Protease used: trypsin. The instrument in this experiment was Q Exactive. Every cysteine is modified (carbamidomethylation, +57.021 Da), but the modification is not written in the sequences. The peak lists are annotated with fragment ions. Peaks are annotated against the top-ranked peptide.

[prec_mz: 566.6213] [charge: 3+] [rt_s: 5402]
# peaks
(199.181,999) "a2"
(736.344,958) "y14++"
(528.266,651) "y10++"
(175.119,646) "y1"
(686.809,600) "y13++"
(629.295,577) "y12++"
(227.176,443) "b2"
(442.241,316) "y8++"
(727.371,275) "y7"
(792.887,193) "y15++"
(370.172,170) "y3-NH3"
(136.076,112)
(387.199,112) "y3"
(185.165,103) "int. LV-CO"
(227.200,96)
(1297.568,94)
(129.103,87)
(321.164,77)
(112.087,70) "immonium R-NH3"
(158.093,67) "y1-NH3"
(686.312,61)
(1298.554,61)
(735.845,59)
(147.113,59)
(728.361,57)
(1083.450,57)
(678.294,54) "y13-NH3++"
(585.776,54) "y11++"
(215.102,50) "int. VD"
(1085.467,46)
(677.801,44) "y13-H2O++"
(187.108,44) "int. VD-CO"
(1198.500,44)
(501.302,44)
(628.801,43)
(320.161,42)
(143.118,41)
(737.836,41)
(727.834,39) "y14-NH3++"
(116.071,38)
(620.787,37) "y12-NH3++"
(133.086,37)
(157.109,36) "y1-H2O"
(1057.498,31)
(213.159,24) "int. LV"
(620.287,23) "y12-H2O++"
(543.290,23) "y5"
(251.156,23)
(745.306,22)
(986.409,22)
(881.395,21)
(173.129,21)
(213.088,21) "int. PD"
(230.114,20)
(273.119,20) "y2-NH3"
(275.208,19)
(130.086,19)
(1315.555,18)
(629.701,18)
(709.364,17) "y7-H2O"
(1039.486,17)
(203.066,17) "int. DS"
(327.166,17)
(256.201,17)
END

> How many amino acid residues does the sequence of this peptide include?
The peptide is 16 residues long.

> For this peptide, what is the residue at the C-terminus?
It is arginine (R).

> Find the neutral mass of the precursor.
Neutral mass = 3 × (m/z − 1.00728) = 1696.842 Da.

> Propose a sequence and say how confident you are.
LLVDSDGDRPSGVPDR
Probability: 0.99

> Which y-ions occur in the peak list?
y1, y3, y5, y7, y8, y10, y11, y12, y13, y14 and y15.